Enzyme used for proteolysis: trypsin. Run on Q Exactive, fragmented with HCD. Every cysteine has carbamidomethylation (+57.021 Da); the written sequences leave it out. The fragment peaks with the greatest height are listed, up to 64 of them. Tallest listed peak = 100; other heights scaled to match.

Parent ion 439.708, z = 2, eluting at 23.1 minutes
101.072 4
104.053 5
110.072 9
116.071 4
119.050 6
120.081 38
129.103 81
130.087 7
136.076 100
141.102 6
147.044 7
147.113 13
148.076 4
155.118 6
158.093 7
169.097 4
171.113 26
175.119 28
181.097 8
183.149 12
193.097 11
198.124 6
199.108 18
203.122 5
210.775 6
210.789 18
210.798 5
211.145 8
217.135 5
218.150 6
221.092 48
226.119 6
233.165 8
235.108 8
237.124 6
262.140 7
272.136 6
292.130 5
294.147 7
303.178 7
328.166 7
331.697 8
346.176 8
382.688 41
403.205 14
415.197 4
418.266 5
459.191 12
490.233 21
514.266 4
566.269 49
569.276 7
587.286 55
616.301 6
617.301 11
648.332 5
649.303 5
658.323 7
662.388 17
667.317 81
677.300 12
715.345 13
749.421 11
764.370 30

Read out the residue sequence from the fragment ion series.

Since the precursor at m/z 439.708 has charge 2+, its neutral mass is 877.401 Da.

y ions, from the C-terminus, starting at water plus a proton (19.018):
y1 147.113: +128.095 = K
y2 262.140: +115.027 = D
y4 490.233: +228.093 = possibly D + L/I, or E + V, or M + P, or N + N
y5 587.286: +97.053 = P
y6 658.323: +71.037 = A
y7 715.345: +57.022 = G
From the last y ion up to MH+: 163.06 = Y

b series (read from the N-terminus; start 1.007, a proton):
b2 221.092: +220.085 = possibly G + Y
b3 292.130: +71.038 = A

Reading, N- to C-terminus: YGAP[gap 228.093]DK (unresolved stretches are given as masses).

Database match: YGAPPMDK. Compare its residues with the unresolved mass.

Gap 228.093 -> PM (228.093)
Calculated mass 877.400 Da; observed 877.401 Da.

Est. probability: 0.99
Ions assigned: imm. M = 104.053; y1-H2O = 129.103; y1-NH3 = 130.087; imm. Y = 136.076; y1 = 147.113; a2 = 193.097; b2 = 221.092; internal GAP = 226.119; y2 = 262.140; b3 = 292.130; y5²⁺ = 294.147; y4 = 490.233; y5-H2O = 569.276; y5 = 587.286; y6 = 658.323; y7 = 715.345